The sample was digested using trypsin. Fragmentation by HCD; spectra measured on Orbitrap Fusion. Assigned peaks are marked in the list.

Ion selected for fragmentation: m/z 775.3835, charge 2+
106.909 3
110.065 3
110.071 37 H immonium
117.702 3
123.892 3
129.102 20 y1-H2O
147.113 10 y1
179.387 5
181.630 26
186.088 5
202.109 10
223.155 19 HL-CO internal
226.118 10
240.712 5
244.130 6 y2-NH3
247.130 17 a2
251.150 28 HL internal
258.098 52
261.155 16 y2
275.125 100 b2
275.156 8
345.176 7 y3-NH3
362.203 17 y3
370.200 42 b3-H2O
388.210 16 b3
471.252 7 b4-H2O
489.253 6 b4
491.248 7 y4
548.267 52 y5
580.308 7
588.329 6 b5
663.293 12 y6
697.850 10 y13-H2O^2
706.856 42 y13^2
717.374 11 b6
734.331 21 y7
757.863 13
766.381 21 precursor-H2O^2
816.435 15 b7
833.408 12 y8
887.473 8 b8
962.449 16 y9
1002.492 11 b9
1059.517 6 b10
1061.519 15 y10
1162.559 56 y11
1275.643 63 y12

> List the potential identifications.
HHLTVEVADGETNK (0.99)

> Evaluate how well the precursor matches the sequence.
The calculated value is m/z 775.3839, and the resulting error is -0.5 ppm.

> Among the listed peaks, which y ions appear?
y1, y2, y3, y4, y5, y6, y7, y8, y9, y10, y11, y12 and y13.

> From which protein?
Cysteine proteinase inhibitor 1 (CYS1, Q945Q1), residues 62 to 75; number of other genes with the same peptide: 2.

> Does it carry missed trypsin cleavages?
None were missed.